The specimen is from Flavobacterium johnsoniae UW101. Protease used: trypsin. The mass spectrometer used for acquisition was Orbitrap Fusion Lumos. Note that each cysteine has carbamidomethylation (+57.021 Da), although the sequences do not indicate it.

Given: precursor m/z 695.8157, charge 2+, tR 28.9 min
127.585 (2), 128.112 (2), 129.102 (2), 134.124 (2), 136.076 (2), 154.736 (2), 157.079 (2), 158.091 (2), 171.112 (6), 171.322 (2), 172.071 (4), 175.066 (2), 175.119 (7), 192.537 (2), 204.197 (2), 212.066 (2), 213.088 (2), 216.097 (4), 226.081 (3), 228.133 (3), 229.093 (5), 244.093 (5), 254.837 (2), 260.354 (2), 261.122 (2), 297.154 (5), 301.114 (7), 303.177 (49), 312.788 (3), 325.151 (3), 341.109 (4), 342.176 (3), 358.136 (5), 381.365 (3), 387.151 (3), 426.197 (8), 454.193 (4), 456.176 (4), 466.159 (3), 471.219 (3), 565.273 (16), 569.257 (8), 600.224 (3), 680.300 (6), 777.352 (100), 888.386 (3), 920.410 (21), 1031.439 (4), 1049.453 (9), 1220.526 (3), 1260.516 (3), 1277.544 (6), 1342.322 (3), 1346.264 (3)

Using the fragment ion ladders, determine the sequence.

The precursor ion (m/z 695.8157, charge 2+) has a neutral mass of 1389.617 Da.

Here is the y series, read from the C-terminus and starting from water plus a proton (19.018):
y1 175.119: +156.101 = R
y2 303.177: +128.058 = Q
y4 565.273: +262.096 = a gap that may be D + F, or M + M (this step gives no order)
y5 680.300: +115.027 = D
y6 777.352: +97.052 = P
y7 920.410: +143.058 = E(+14.02)
y8 1049.453: +129.043 = E
y10 1220.526: +171.073 = a gap that may be G + N (this step gives no order)
y11 1277.544: +57.018 = G
Interval from the last y ion to the full peptide (MH+): 113.08 = L/I

b ions read from the N-terminal end; the starting point is a proton (1.007):
b2 171.112: +170.105 = a gap that may be A + V, or G + L/I (this step gives no order)
b3 228.133: +57.021 = G
b4 342.176: +114.043 = N
b5 471.219: +129.043 = E

Partial sequence: LGGNEE(+14.02)PD<262.096>QR. I and L are not distinguished.

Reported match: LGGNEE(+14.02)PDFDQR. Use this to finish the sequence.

FD accounts for the 262.096 gap (calc. 262.095).
Its calculated mass is 1389.616 Da, and the precursor gives 1389.617.

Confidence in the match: strong, 90%
Peak assignments:
| m/z | ion |
|---|---|
| 158.091 | y1-NH3 |
| 171.112 | b2 |
| 172.071 | internal GN |
| 175.119 | y1 |
| 213.088 | internal PD |
| 216.097 | internal NE-CO |
| 226.081 | internal NE-H2O |
| 228.133 | b3 |
| 229.093 | internal GGN |
| 244.093 | internal NE |
| 301.114 | internal GNE |
| 303.177 | y2 |
| 325.151 | b4-NH3 |
| 342.176 | b4 |
| 358.136 | internal GGNE |
| 387.151 | internal NEE(+14.02) |
| 454.193 | b5-NH3 |
| 471.219 | b5 |
| 565.273 | y4 |
| 680.300 | y5 |
| 777.352 | y6 |
| 920.410 | y7 |
| 1031.439 | y8-H2O |
| 1049.453 | y8 |
| 1220.526 | y10 |
| 1260.516 | y11-NH3 |
| 1277.544 | y11 |